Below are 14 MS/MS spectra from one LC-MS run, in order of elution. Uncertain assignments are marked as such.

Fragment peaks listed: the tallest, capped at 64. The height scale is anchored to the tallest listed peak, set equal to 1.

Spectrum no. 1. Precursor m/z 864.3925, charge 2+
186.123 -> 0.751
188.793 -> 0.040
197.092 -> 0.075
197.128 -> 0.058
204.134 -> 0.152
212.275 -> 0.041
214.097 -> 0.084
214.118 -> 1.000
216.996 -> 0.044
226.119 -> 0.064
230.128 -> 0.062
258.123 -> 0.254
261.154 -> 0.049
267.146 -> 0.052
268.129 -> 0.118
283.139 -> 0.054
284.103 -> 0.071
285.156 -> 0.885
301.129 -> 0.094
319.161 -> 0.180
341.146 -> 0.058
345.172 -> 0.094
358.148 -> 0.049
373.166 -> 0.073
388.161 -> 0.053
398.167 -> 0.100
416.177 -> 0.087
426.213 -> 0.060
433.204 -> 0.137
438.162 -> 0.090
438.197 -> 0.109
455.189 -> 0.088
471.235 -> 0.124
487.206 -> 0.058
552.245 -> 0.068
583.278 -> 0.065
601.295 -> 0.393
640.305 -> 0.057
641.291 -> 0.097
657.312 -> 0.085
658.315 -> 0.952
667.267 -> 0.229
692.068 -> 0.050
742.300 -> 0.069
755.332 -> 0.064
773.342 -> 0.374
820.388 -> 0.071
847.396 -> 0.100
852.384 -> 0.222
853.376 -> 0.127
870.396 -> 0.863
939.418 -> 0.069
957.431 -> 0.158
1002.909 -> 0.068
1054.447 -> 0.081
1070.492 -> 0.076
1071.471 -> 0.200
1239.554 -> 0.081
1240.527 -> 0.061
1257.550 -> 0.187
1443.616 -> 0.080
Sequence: NVAWWNSPN(deam)GPANDGK 98%
Calculated monoisotopic mass: 1726.7699 Da | Mass error: +0.3 ppm | Species: Chlorobaculum tepidum | Neutral mass: 1726.770 Da | Order not fixed by the main ion series: N1-V2, P11-A12, G15-K16
Peaks accounted for: {"204.134": "y2", "319.161": "y3", "433.204": "y4", "601.295": "y6", "658.315": "y7", "773.342": "y8", "870.396": "y9", "957.431": "y10", "1071.471": "y11", "1257.550": "y12", "1443.616": "y13", "214.118": "b2", "285.156": "b3", "471.235": "b4", "657.312": "b5", "416.177": "y4-NH3", "583.278": "y6-H2O", "640.305": "y7-H2O", "641.291": "y7-NH3", "755.332": "y8-H2O", "852.384": "y9-H2O", "853.376": "y9-NH3", "939.418": "y10-H2O", "1054.447": "y11-NH3", "1240.527": "y12-NH3", "197.092": "b2-NH3", "267.146": "b3-H2O", "268.129": "b3-NH3", "186.123": "a2", "226.119": "int(GPA)", "230.128": "int(AW-CO)", "258.123": "int(AW)", "283.139": "int(PAN)", "301.129": "int(WN)", "341.146": "int(N(deam)GPA)", "345.172": "int(WW-CO)", "373.166": "int(WW)", "388.161": "int(WNS)", "398.167": "int(PAND)", "438.197": "int(PN(deam)GPA)", "455.189": "int(PANDG)", "487.206": "int(WWN)", "552.245": "int(PN(deam)GPAN)"}

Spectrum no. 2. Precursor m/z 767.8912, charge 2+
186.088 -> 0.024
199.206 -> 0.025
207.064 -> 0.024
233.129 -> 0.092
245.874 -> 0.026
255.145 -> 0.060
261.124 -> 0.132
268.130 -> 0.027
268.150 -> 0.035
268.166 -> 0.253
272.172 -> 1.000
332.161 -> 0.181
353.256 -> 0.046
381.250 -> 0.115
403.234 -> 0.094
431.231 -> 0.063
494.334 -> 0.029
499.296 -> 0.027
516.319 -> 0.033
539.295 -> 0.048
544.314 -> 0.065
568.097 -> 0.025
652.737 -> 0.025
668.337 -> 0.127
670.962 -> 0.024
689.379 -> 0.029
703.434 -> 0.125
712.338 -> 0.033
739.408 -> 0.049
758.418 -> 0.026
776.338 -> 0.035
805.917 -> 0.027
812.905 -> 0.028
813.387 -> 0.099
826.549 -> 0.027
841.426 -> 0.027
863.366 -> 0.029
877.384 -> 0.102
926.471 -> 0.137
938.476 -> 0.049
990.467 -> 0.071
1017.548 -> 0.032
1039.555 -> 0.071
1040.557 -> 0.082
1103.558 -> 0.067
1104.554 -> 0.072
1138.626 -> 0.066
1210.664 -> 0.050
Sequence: YPAVLITAGM(ox)NDPR picked at isotope +1 99%
Calculated monoisotopic mass: 1532.7657 Da | Species: Chlorobaculum tepidum | Neutral mass: 1533.768 Da (M+1 peak) | Order not fixed by the main ion series: Y1-P2, A8-D12, P13-R14
Peaks accounted for: {"272.172": "y2", "776.338": "y7", "877.384": "y8", "990.467": "y9", "1103.558": "y10", "261.124": "b2", "332.161": "b3", "431.231": "b4", "544.314": "b5", "255.145": "y2-NH3", "712.338": "y7-CH4SO", "813.387": "y8-CH4SO", "926.471": "y9-CH4SO", "1039.555": "y10-CH4SO", "1138.626": "y11-CH4SO", "233.129": "a2", "403.234": "a4", "516.319": "a5", "268.166": "int(PAV)", "381.250": "int(PAVL)", "494.334": "int(PAVLI)", "1040.557": "y10-CH4SO isotope", "1104.554": "y10 isotope"}

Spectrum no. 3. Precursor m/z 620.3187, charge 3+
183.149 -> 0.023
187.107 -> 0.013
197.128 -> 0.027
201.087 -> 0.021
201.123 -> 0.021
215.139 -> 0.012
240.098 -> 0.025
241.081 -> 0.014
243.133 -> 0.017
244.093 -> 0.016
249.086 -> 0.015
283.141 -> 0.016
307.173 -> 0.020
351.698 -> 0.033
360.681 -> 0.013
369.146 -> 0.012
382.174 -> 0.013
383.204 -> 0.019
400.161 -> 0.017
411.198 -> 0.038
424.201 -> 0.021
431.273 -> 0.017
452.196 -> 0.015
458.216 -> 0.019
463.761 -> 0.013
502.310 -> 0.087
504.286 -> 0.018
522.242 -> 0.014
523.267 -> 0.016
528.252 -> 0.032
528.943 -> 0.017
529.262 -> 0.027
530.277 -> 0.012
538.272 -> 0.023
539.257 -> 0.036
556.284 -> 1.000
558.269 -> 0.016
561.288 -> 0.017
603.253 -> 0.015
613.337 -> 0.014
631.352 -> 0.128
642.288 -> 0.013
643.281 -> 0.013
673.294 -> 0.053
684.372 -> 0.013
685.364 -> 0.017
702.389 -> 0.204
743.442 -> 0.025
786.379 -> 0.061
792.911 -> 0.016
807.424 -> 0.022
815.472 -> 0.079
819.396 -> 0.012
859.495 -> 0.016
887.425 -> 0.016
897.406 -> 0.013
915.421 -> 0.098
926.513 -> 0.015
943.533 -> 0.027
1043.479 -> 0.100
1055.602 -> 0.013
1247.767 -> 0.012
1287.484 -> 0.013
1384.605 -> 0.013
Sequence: SSVHFDLEQLAEAQKR picked at isotope +1 99%
Calculated monoisotopic mass: 1856.9381 Da | Species: Chlorobaculum tepidum | Neutral mass: 1857.934 Da (M+1 peak) | Order not fixed by the main ion series: S1-V3, Q14-R16
Peaks accounted for: {"431.273": "y3", "502.310": "y4", "631.352": "y5", "702.389": "y6", "351.698": "y6++", "815.472": "y7", "943.533": "y8", "792.911": "y13++", "528.943": "y13+++", "411.198": "b4", "558.269": "b5", "673.294": "b6", "786.379": "b7", "915.421": "b8", "458.216": "b8++", "1043.479": "b9", "522.242": "b9++", "613.337": "y5-H2O", "307.173": "y5-H2O++", "684.372": "y6-H2O", "685.364": "y6-NH3", "926.513": "y8-NH3", "463.761": "y8-NH3++", "897.406": "b8-H2O", "383.204": "a4", "887.425": "a8", "400.161": "int(HFD)"}

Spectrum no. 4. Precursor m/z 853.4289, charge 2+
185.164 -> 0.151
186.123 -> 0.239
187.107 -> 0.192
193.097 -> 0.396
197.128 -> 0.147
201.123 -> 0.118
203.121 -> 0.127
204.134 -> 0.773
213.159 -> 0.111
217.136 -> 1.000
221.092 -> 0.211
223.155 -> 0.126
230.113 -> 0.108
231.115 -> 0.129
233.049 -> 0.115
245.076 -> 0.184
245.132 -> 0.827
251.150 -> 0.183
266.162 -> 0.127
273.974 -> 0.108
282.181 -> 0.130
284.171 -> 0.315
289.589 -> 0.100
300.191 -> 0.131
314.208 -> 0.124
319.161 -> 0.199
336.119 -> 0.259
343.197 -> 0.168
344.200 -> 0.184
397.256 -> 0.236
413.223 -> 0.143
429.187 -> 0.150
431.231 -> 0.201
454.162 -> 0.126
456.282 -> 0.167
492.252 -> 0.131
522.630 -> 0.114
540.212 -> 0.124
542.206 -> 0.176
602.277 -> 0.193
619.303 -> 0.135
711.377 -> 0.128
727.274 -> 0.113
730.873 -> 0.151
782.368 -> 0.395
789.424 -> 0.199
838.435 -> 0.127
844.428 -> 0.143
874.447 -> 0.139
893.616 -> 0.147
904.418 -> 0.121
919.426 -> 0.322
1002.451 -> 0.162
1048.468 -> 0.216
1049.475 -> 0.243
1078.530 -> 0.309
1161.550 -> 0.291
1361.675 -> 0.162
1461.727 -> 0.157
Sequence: LMVSLLEHYQTADGK picked at isotope +1 90%
Calculated monoisotopic mass: 1703.8553 Da | Species: Chlorobaculum tepidum | Neutral mass: 1704.843 Da (M+1 peak) | Order not fixed by the main ion series: L1-M2, Q10-A12, G14-K15
Peaks accounted for: {"204.134": "y2", "319.161": "y3", "619.303": "y6", "782.368": "y7", "919.426": "y8", "1048.468": "y9", "1161.550": "y10", "1361.675": "y12", "730.873": "y13++", "245.132": "b2", "344.200": "b3", "431.231": "b4", "186.123": "y2-H2O", "187.107": "y2-NH3", "602.277": "y6-NH3", "413.223": "b4-H2O", "217.136": "a2", "844.428": "p-NH3++", "201.123": "int(SL)", "203.121": "int(MV-CO)", "230.113": "int(QT)", "231.115": "int(MV)", "282.181": "int(VSL-H2O)", "300.191": "int(VSL)", "314.208": "int(SLL)", "429.187": "int(HYQ)", "1049.475": "y9 isotope"}

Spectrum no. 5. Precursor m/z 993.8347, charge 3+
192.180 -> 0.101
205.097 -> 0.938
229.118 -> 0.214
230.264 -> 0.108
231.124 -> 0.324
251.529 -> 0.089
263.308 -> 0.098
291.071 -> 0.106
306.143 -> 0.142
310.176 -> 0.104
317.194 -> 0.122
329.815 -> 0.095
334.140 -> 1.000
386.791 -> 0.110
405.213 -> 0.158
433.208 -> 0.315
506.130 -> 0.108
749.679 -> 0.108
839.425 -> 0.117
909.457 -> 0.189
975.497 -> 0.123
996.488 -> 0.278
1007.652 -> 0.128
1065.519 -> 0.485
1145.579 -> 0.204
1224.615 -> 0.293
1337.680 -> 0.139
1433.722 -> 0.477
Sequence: GFEVVSAGFTGIDKHPGTLPETSNQYVK picked at isotope +1 60% or something else 40%
Neutral mass: 2978.482 Da (M+1 peak)
Peaks accounted for: {"839.425": "y7", "1065.519": "y9", "1433.722": "y13", "205.097": "b2", "334.140": "b3", "433.208": "b4", "306.143": "a3", "405.213": "a4", "229.118": "int(EV)"}

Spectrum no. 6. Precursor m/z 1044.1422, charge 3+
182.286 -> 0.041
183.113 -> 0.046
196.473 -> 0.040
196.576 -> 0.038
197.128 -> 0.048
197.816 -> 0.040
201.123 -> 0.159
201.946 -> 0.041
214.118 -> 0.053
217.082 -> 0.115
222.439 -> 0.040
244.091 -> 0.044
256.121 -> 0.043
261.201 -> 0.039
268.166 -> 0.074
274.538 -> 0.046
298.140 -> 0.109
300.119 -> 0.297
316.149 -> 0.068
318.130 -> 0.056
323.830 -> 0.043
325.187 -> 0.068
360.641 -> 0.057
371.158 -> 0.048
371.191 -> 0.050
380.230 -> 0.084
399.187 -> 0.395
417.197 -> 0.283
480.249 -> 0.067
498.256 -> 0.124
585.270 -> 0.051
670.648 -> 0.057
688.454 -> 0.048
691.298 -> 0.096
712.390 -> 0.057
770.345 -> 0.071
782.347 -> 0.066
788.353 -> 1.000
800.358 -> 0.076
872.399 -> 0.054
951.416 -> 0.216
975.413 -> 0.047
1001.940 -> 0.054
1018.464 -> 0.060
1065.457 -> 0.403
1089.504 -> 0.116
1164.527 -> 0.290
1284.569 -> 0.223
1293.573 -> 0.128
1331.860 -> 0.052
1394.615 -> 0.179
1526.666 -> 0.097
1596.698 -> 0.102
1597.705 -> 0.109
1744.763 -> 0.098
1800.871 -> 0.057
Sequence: VTDTVPVAGMENTAFAMTEVNYPSGENER picked at isotope +1 85% or something else 15%
Calculated monoisotopic mass: 3128.4067 Da | Species: Chlorobaculum tepidum | Neutral mass: 3129.405 Da (M+1 peak) | Order not fixed by the main ion series: V1-T2, V5-V7, A8-F15, A16-M17, S24-R29
Peaks accounted for: {"691.298": "y6", "788.353": "y7", "951.416": "y8", "1065.457": "y9", "1164.527": "y10", "1293.573": "y11", "1394.615": "y12", "1596.698": "y14", "201.123": "b2", "316.149": "b3", "417.197": "b4", "712.390": "b7", "770.345": "y7-H2O", "183.113": "b2-H2O", "298.140": "b3-H2O", "399.187": "b4-H2O", "498.256": "b5-H2O", "197.128": "int(VP)", "214.118": "int(VN)", "217.082": "int(TD)", "244.091": "int(EN)", "268.166": "int(PVA)", "300.119": "int(TDT-H2O)", "318.130": "int(TDT)", "325.187": "int(PVAG)", "371.158": "int(PSGE)", "585.270": "int(PVAGME)", "1597.705": "y14 isotope"}

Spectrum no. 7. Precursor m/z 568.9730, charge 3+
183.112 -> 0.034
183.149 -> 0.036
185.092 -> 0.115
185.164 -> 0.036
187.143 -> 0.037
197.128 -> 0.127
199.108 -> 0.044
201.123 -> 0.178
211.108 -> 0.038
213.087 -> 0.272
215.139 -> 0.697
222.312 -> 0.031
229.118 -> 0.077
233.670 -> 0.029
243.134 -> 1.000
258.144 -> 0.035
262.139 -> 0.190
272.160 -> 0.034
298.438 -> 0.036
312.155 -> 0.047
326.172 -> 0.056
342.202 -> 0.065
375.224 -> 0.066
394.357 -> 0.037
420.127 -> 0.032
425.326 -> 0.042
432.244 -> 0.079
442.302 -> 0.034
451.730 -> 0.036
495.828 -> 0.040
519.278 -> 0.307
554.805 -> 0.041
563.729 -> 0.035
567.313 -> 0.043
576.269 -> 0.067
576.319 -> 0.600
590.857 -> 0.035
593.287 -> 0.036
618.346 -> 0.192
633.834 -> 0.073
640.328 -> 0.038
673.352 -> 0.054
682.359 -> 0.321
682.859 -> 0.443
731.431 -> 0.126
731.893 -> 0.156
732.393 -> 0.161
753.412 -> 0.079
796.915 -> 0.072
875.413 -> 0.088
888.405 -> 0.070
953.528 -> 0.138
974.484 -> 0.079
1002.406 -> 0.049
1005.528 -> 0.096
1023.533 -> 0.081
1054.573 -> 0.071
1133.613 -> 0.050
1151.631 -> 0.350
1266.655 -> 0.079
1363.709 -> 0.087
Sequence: unidentified
Neutral mass: 1703.897 Da

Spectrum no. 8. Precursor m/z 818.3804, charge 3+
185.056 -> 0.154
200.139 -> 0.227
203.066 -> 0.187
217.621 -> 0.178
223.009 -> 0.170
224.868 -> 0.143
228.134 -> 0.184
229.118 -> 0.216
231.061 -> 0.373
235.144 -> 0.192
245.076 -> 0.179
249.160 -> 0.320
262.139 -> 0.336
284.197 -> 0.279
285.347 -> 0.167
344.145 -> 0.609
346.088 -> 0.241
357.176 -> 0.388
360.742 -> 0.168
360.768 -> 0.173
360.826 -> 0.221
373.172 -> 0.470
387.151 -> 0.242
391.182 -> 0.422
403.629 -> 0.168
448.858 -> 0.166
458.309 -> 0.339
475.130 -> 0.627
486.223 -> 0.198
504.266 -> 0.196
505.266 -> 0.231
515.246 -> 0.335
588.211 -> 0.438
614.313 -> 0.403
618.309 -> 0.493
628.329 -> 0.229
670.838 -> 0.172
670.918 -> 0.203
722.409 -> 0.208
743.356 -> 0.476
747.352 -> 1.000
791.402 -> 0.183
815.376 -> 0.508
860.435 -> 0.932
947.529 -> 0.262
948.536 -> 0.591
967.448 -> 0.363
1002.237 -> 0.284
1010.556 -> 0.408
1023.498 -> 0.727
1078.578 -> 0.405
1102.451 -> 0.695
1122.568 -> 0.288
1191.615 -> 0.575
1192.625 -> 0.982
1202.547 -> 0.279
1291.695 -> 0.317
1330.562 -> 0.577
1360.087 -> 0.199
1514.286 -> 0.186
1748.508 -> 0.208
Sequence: DDDEIKVGDDVEVYLENIEDK picked at isotope +1 99%
Calculated monoisotopic mass: 2451.1177 Da | Species: Chlorobaculum tepidum | Neutral mass: 2452.119 Da (M+1 peak) | Order not fixed by the main ion series: K6-V7, G8-D10, V11-E12, D20-K21
Peaks accounted for: {"262.139": "y2", "391.182": "y3", "504.266": "y4", "618.309": "y5", "747.352": "y6", "860.435": "y7", "1023.498": "y8", "1122.568": "y9", "231.061": "b2", "346.088": "b3", "475.130": "b4", "588.211": "b5", "815.376": "b7", "1102.451": "b10", "1330.562": "b12", "373.172": "y3-H2O", "203.066": "a2", "200.139": "int(NI-CO)", "228.134": "int(NI)", "229.118": "int(VE)", "245.076": "int(DE)", "344.145": "int(DVE)", "357.176": "int(LEN)", "387.151": "int(VGDD)", "486.223": "int(ENIE)", "505.266": "int(EVYL)"}

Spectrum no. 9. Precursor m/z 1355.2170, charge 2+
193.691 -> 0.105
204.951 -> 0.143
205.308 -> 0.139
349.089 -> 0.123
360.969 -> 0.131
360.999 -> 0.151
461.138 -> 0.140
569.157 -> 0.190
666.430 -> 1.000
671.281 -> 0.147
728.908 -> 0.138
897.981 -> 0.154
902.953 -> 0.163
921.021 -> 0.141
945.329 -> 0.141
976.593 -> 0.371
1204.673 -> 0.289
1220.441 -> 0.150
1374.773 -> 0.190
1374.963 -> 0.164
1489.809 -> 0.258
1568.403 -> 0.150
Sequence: YGITVTDQEVLDAVNNPVNPPAIIR picked at isotope +1 60% or something else 40%
Neutral mass: 2708.419 Da (M+1 peak)
Peaks accounted for: {"666.430": "y6", "976.593": "y9", "1204.673": "y11", "1374.773": "y13", "1489.809": "y14"}

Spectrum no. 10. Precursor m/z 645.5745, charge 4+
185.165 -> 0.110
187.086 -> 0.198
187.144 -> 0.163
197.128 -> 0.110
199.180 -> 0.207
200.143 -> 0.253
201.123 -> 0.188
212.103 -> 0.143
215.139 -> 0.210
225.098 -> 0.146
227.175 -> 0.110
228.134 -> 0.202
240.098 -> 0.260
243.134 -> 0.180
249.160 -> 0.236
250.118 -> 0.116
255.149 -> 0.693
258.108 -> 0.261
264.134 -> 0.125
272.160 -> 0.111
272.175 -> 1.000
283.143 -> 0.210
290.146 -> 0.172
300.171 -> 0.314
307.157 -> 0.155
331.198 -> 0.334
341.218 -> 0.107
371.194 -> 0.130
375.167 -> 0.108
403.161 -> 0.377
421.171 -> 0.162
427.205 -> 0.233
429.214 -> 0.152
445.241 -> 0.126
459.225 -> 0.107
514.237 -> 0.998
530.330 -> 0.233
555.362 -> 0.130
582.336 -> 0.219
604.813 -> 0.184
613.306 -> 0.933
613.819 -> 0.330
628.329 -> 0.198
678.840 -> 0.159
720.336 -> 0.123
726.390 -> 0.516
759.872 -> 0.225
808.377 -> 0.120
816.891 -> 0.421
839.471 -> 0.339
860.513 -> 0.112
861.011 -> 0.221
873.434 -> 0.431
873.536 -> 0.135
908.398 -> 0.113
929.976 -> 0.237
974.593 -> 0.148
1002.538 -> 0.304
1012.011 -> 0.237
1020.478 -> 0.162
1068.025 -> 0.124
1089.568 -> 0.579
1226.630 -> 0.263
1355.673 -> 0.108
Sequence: WLEQYLLNYEHSYLIVSHDR picked at isotope +1 99%
Calculated monoisotopic mass: 2577.2652 Da | Species: Chlorobaculum tepidum | Neutral mass: 2578.269 Da (M+1 peak) | Order not fixed by the main ion series: W1-L2, Q4-Y5, D19-R20
Peaks accounted for: {"290.146": "y2", "427.205": "y3", "514.237": "y4", "613.306": "y5", "307.157": "y5++", "726.390": "y6", "839.471": "y7", "1002.538": "y8", "1089.568": "y9", "1226.630": "y10", "613.819": "y10++", "1355.673": "y11", "759.872": "y12++", "816.891": "y13++", "873.434": "y14++", "929.976": "y15++", "300.171": "b2", "429.214": "b3", "720.336": "b5", "604.813": "y10-H2O++", "808.377": "y13-NH3++", "1068.025": "b17-NH3++", "272.175": "a2", "199.180": "int(LL-CO)", "215.139": "int(LE-CO)", "225.098": "int(HS)", "227.175": "int(LL)", "228.134": "int(LN)", "240.098": "int(EQ-H2O)", "243.134": "int(LE)", "258.108": "int(EQ)", "341.218": "int(LLN)", "371.194": "int(LEQ)", "403.161": "int(EQY-H2O)", "421.171": "int(EQY)"}

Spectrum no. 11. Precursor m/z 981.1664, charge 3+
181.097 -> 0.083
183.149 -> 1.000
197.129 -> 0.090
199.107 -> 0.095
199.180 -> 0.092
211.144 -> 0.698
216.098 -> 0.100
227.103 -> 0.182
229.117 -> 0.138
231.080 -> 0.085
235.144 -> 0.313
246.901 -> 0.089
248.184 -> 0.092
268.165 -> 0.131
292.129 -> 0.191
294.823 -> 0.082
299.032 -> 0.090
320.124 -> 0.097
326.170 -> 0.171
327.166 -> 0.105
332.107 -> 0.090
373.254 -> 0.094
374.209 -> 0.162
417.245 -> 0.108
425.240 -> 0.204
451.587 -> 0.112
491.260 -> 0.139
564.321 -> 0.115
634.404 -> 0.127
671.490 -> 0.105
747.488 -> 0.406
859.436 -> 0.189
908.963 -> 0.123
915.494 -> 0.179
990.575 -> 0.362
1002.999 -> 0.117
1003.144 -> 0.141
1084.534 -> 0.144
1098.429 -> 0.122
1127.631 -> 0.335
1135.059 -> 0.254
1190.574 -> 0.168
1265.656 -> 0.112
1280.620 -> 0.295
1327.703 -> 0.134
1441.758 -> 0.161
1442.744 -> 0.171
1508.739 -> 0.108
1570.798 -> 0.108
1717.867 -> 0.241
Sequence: AVPIYQTTSYVFENAEHGADLFALRK picked at isotope +1 99%
Calculated monoisotopic mass: 2939.4818 Da | Species: Chlorobaculum tepidum | Neutral mass: 2940.477 Da (M+1 peak) | Order not fixed by the main ion series: A1-P3, Y5-Q6, T8-Y10, A15-E16, G18-D20, F22-K26
Peaks accounted for: {"634.404": "y5", "747.488": "y6", "990.575": "y9", "1127.631": "y10", "564.321": "y10++", "1327.703": "y12", "1441.758": "y13", "1570.798": "y14", "1717.867": "y15", "859.436": "y15++", "908.963": "y16++", "1084.534": "y19++", "1135.059": "y20++", "1280.620": "y22++", "268.165": "b3", "1190.574": "y21-NH3++", "374.209": "int(PIY)"}

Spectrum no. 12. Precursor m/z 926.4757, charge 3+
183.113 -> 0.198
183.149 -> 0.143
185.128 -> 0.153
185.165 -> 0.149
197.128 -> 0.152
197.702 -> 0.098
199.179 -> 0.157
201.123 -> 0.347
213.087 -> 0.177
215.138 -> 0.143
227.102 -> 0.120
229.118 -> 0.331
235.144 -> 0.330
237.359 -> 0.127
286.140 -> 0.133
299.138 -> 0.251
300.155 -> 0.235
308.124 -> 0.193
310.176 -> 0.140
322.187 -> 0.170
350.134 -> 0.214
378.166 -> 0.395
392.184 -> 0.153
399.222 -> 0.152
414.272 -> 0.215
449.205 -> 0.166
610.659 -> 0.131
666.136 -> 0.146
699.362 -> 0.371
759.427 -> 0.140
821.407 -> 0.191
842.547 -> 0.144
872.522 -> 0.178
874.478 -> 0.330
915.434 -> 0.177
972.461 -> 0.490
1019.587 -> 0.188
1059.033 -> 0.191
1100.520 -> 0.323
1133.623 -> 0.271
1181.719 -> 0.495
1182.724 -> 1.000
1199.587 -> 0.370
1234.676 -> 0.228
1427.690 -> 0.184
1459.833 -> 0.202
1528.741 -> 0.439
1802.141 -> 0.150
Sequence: VYDALVASSTLKTEVVQGTDFMVFR picked at isotope +1 90%
Calculated monoisotopic mass: 2775.4153 Da | Species: Chlorobaculum tepidum | Neutral mass: 2776.405 Da (M+1 peak) | Order not fixed by the main ion series: V1-D3, L5-K12, E14-V15, T19-D20, F21-V23, F24-R25
Peaks accounted for: {"322.187": "y2", "699.362": "y5", "915.434": "y7", "972.461": "y8", "1100.520": "y9", "1199.587": "y10", "1427.690": "y12", "1528.741": "y13", "378.166": "b3", "449.205": "b4", "235.144": "a2", "300.155": "int(DAL)", "350.134": "int(YDA)", "399.222": "int(DALV)"}

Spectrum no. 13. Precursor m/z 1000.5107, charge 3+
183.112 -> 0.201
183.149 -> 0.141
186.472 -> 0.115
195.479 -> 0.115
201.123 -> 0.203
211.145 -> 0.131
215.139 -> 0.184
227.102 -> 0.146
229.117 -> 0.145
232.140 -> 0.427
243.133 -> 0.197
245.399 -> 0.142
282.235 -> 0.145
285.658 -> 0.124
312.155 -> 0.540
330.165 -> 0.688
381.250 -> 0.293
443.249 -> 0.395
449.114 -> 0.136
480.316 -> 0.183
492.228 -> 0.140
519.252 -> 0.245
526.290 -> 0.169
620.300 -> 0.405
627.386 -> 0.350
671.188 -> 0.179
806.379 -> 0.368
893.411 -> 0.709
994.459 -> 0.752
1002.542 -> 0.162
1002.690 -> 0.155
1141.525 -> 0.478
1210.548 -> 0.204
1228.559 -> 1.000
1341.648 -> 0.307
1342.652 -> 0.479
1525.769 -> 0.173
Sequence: LSEIIETIEKNDASILSFTSWTTGEGR picked at isotope +2 90%
Calculated monoisotopic mass: 2996.4979 Da | Species: Chlorobaculum tepidum | Neutral mass: 2998.510 Da (M+2 peak) | Order not fixed by the main ion series: L1-S2, I5-I15, T23-E25, G26-R27
Peaks accounted for: {"232.140": "y2", "519.252": "y5", "620.300": "y6", "806.379": "y7", "893.411": "y8", "994.459": "y9", "1141.525": "y10", "1228.559": "y11", "1341.648": "y12", "201.123": "b2", "330.165": "b3", "443.249": "b4", "1210.548": "y11-H2O", "183.112": "b2-H2O", "312.155": "b3-H2O", "1525.769": "b14-H2O", "215.139": "int(TI)", "243.133": "int(EI)", "1342.652": "y12 isotope"}

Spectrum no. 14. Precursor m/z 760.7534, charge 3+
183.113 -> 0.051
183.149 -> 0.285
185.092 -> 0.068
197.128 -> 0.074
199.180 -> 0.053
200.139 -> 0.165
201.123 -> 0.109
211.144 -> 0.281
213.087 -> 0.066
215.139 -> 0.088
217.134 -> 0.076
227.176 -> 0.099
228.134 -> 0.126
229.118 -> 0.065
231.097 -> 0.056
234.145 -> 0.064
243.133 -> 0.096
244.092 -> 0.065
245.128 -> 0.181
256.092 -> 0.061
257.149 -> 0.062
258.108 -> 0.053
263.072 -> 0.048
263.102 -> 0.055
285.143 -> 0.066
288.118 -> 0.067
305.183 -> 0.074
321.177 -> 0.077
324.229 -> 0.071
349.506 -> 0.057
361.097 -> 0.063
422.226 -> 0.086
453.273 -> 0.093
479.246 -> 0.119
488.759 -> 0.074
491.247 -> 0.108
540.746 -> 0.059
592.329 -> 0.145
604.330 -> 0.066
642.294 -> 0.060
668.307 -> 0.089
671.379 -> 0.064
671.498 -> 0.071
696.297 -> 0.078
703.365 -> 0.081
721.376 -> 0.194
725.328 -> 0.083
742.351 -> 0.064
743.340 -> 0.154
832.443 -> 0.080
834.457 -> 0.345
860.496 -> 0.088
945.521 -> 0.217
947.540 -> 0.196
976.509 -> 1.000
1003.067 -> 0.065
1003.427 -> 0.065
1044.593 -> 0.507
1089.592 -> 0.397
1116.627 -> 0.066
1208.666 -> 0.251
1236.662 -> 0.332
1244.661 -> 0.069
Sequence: VLRDYLTDLFPIIELGTSSK 99%
Calculated monoisotopic mass: 2279.2413 Da | Mass error: -1.3 ppm | Species: Chlorobaculum tepidum | Neutral mass: 2279.238 Da | Order not fixed by the main ion series: V1-D8, S19-K20
Peaks accounted for: {"234.145": "y2", "321.177": "y3", "422.226": "y4", "479.246": "y5", "592.329": "y6", "721.376": "y7", "834.457": "y8", "947.540": "y9", "1044.593": "y10", "976.509": "b8", "488.759": "b8++", "1089.592": "b9", "1236.662": "b10", "703.365": "y7-H2O", "1208.666": "a10", "183.149": "int(PI-CO)", "197.128": "int(LT-H2O)", "199.180": "int(II-CO)", "201.123": "int(DL-CO)", "211.144": "int(PI)", "215.139": "int(LT)", "217.134": "int(FP-CO)", "227.176": "int(II)", "229.118": "int(DL)", "243.133": "int(IE)", "245.128": "int(FP)", "324.229": "int(PII)", "453.273": "int(PIIE)"}

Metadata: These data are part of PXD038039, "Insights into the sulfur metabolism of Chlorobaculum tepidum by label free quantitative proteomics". Species: Chlorobaculum tepidum TLS. Peptides were generated by digestion with trypsin. How were the ions fragmented? By HCD.